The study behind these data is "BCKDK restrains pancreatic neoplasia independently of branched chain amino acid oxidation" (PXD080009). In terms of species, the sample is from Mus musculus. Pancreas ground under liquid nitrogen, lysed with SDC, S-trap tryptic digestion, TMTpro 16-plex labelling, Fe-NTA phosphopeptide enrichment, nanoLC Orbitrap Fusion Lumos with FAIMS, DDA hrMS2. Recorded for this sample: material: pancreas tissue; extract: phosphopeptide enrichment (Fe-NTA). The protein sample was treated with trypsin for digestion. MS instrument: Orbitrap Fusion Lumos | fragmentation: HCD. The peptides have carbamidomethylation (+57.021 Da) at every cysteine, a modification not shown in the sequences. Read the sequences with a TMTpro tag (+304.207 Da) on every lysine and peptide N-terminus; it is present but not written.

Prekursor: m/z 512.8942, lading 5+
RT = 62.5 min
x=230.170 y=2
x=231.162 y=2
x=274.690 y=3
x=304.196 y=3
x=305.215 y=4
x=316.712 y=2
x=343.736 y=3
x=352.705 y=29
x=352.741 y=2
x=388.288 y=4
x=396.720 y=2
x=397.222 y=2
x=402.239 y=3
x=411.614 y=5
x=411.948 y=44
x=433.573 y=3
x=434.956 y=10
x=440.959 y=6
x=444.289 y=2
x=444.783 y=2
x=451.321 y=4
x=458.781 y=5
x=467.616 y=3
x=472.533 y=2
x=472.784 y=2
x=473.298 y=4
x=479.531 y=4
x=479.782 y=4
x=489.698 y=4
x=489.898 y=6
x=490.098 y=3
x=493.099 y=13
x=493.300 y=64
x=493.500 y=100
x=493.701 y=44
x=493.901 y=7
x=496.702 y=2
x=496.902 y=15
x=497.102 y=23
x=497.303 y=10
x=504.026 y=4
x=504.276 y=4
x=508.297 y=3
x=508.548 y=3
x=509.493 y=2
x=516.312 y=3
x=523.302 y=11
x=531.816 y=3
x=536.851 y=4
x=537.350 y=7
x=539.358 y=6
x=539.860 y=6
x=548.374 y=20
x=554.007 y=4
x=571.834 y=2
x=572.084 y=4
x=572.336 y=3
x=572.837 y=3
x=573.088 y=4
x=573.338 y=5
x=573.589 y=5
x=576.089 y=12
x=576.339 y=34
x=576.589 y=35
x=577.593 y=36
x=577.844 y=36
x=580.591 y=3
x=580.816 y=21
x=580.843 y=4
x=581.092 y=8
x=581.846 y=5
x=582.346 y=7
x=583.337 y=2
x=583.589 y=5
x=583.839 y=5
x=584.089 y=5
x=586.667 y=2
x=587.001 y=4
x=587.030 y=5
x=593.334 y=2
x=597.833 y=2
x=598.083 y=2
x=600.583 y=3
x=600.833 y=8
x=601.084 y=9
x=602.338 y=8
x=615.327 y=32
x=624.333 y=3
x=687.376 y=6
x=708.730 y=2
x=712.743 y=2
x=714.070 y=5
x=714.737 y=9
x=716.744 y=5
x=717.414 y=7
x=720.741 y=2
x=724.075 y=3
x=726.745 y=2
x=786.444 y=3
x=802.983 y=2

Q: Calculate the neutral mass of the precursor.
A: 2559.435 Da, i.e. (m/z − 1.00728) × 5.

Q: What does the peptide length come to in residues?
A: 14 residues.

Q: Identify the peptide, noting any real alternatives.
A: RAGDVLEDS[Phospho]PKRPK (almost certain, 99%)

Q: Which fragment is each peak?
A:
* 231.16 = b(1)++
* 274.69 = y(2)++
* 305.22 = cleaved tag
* 352.71 = b(4)++
* 352.74 = y(3)++
* 402.24 = b(5)++
* 411.95 = y(5)+++
* 451.32 = y(1)
* 458.78 = b(6)++
* 467.62 = y(6)+++
* 493.30 = prec-H3PO4^5
* 493.50 = prec-H3PO4^5 M+1
* 493.70 = prec-H3PO4^5 M+2
* 493.90 = prec-H3PO4^5 M+3
* 509.49 = prec-NH3^5
* 523.30 = b(7)++
* 548.37 = y(2)
* 580.82 = b(8)++
* 586.67 = y(9)+++
* 587.00 = y(9)+++ M+1
* 615.33 = b(9)-H3PO4++
* 687.38 = b(4)-NH3
* 786.44 = b(5)-NH3

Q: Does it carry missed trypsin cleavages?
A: Number missed: 2, directly after R1 and K11.

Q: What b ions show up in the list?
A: b1, b4, b5, b6, b7 and b8.

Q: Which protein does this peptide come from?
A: Hepatoma-derived growth factor (Hdgf, P51859), residues 157 to 170.

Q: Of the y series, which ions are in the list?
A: y1, y2, y3, y5, y6 and y9.